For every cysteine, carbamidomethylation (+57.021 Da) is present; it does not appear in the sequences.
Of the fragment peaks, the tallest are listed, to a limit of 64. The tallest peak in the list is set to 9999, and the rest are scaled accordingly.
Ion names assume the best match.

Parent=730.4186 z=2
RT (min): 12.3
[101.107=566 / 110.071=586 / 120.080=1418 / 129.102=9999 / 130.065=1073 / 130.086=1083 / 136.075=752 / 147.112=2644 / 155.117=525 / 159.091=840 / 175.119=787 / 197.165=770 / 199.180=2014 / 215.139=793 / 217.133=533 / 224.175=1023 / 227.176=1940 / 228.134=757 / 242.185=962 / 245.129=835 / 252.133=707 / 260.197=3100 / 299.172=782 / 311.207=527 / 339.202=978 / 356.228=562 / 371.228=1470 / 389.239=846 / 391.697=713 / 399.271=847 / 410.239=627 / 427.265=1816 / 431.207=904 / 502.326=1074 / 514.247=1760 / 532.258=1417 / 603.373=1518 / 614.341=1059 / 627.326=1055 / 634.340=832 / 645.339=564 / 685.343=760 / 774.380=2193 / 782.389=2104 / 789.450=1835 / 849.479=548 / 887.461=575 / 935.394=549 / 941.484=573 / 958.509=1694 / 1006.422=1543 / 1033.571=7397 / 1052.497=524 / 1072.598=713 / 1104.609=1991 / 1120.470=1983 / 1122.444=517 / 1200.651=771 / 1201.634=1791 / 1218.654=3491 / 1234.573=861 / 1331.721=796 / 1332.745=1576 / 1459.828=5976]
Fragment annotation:
| m/z | ion |
|---|---|
| 129.10 | y1-H2O |
| 1033.57 | y8 |
| 1459.83 | p |
| 1218.65 | y10 |
| 260.20 | y2 |
| 147.11 | y1 |
| 774.38 | internal PFWTIE |
| 1104.61 | y9 |
| 789.45 | y6 |
| 427.27 | b4 |
| 1201.63 | y10-NH3 |
| 958.51 | b8 |
| 603.37 | y5 |
| 371.23 | y3-H2O |
| 120.08 | imm(F) |
| 532.26 | internal PFWT |
| 130.09 | y1-NH3 |
| 502.33 | y4 |
| 224.18 | b2-H2O |
| 339.20 | b3-NH3 |
| 242.19 | b2 |
| 431.21 | internal PFW |
| 399.27 | a4 |
| 389.24 | y3 |
| 159.09 | imm(W) |
| 245.13 | internal PF |
| 1331.72 | y11 |
| 215.14 | internal TI |
| 299.17 | internal LNA |
| 1200.65 | b10 |
| 228.13 | internal LN |
| 410.24 | b4-NH3 |
| 941.48 | b8-NH3 |
| 101.11 | a1 |
| 645.34 | internal PFWTI |
| 356.23 | b3 |
| 217.13 | internal PF-CO |
Best hit: KLNAPFWTIELK - 99%
Modified residues: none
Formula: C71H110N16O17
Mass error: -0.6 ppm
Explained intensity: 71%
Neutral mass: 1458.823 Da
Order not shown by the fragments: P5-F6

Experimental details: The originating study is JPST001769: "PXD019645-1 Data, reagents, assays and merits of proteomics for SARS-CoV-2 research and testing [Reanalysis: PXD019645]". Cell line proteomes, likely fractionated for deep coverage and in part stable isotope labelled; LC-MS/MS on Orbitrap Fusion Lumos; reprocessed with MaxQuant. For digestion, trypsin was used. Spectra were acquired on Orbitrap Fusion Lumos.